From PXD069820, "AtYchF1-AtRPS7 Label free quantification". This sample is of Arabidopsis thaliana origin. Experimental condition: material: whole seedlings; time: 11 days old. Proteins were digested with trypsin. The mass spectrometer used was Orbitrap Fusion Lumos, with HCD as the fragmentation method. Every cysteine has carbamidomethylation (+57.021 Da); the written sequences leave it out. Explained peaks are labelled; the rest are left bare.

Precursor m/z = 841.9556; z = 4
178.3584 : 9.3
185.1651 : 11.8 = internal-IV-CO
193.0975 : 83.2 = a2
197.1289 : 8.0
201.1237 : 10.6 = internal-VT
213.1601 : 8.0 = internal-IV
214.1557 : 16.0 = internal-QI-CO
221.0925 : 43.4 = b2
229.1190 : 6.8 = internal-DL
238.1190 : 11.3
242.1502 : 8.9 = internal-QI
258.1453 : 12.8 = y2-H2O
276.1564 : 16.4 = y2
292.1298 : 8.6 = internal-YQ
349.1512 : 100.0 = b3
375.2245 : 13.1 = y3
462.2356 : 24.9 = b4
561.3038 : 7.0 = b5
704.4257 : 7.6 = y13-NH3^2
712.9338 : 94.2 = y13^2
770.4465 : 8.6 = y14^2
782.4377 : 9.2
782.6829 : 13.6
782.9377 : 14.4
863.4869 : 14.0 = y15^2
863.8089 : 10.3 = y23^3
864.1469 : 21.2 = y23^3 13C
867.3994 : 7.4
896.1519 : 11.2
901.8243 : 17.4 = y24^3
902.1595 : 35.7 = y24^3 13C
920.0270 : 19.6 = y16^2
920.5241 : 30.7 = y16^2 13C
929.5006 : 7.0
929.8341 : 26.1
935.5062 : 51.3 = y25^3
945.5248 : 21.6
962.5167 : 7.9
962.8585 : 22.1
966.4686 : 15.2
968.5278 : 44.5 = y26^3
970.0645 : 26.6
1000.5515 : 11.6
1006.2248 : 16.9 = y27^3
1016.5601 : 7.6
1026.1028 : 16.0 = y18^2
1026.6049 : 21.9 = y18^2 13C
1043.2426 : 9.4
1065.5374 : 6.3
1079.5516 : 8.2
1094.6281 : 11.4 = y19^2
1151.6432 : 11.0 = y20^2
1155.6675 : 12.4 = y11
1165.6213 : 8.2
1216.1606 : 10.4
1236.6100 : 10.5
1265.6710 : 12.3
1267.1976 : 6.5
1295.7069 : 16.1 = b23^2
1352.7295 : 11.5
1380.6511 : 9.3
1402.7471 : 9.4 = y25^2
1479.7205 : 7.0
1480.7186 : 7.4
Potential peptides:
1. GYQIVTNGTENHLVLWDLRPLGLTGNKVEK (confidence 99%)
Error: -0.2 ppm
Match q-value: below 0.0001
Observed mass: 3363.793 Da
Order not shown by the fragments: G1-Y2, G8-E10, L13-V14, L18-R19, P20-L23, T24-K27, E29-K30